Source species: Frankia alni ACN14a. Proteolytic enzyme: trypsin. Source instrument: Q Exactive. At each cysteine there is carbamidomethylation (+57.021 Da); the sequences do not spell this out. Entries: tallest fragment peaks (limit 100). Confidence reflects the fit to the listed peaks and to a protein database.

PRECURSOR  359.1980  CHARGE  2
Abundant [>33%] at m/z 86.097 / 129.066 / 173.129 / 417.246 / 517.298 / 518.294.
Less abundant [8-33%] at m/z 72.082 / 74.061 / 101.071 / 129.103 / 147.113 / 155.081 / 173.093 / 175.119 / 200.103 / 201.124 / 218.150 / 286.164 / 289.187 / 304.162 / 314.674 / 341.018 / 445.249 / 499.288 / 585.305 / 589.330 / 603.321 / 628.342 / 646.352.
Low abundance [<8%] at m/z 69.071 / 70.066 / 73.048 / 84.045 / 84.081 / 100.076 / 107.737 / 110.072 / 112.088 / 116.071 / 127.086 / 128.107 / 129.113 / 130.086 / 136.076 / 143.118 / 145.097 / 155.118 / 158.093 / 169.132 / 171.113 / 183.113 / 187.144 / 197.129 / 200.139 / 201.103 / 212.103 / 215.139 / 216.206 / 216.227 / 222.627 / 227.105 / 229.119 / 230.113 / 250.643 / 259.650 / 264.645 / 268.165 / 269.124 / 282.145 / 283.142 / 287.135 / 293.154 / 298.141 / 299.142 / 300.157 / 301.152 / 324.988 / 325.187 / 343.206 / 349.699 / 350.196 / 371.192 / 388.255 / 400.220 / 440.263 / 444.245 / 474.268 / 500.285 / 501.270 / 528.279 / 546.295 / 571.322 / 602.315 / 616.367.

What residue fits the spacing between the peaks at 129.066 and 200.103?
Spacing 71.037 -> alanine (A), residue mass 71.037.

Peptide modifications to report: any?
No reportable modification.

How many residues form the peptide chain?
The peptide has 7 residues.

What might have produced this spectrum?
AGATLER
Estimated probability: 0.99

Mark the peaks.
T immonium = 74.061, E-H2O immonium = 84.045, L/I immonium = 86.097, a2 = 101.071, R-NH3 immonium = 112.088, b2 = 129.066, R immonium = 129.113, internal AT-CO = 145.097, internal AT-H2O = 155.081, y1-NH3 = 158.093, internal AT = 173.093, y1 = 175.119, internal TL-CO = 187.144, internal TL-H2O = 197.129, b3 = 200.103, internal GAT-H2O = 212.103, internal TL = 215.139, internal GAT = 230.113, y4-H2O²⁺ = 250.643, y4²⁺ = 259.650, b4-H2O = 283.142, y5-H2O²⁺ = 286.164, y2-NH3 = 287.135, b4 = 301.152, y2 = 304.162, y6-H2O²⁺ = 314.674, p-H2O²⁺ = 350.196, y3-NH3 = 400.220, y3 = 417.246, y4-H2O = 500.285, y4-NH3 = 501.270, y4 = 518.294, y5-H2O = 571.322, y5 = 589.330, y6-H2O = 628.342, y6 = 646.352

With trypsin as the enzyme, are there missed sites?
None.

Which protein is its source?
N5-carboxyaminoimidazole ribonucleotide mutase (purE, Q0RB99), residues 17 to 23.

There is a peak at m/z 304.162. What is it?
The peak at m/z 304.162 comes from y2, that is, the last 2 residues (ER), charge 1+.

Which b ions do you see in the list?
b2, b3 and b4.